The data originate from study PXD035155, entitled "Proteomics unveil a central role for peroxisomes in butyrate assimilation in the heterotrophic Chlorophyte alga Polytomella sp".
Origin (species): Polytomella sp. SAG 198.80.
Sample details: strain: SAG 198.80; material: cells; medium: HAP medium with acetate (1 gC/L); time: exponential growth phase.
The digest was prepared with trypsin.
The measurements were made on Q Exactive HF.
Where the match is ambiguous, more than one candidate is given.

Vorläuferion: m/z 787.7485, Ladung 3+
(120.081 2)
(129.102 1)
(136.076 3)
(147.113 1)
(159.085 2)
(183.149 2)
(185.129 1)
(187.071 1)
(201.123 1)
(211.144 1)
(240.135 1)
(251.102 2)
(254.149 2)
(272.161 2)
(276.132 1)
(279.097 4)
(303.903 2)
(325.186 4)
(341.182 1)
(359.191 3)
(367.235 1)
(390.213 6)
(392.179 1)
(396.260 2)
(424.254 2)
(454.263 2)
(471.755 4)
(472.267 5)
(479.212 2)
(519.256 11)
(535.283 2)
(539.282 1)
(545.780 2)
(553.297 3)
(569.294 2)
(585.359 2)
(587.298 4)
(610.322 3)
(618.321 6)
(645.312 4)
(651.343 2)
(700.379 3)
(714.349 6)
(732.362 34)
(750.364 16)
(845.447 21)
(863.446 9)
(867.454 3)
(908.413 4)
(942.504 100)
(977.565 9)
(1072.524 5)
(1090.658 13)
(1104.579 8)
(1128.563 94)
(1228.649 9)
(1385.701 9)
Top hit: YDLSSLAILGTVGEPINVEGWK [99%]
Elemental formula: C108H169N25O34
Calculated mass: 2360.2264 Da
Precursor mass error: -1.1 ppm
Intensity explained: 78%
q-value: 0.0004
Source protein: Acetyl-coenzyme A synthetase (PPAR00522_LOCUS11893, A0A6U0VSC6)
Location: 395-416
Observed mass: 2360.224 Da
Peaks accounted for: 129.102 = y1-H2O | 136.076 = imm(Y) | 147.113 = y1 | 183.149 = PI-CO internal | 185.129 = LA internal | 187.071 = GE internal | 201.123 = LS internal | 211.144 = PI internal | 251.102 = a2 | 254.149 = SLA-H2O internal | 272.161 = SLA internal | 279.097 = b2 | 325.186 = PIN internal | 359.191 = SSLA internal | 390.213 = y3 | 392.179 = b3 | 424.254 = PINV internal | 471.755 = y8++ | 479.212 = b4 | 519.256 = y4 | 553.297 = PINVE internal | 618.321 = y5 | 714.349 = y6-H2O | 732.362 = y6 | 750.364 = b7 | 845.447 = y7 | 863.446 = b8 | 942.504 = y8 | 1128.563 = y10 | 1385.701 = y13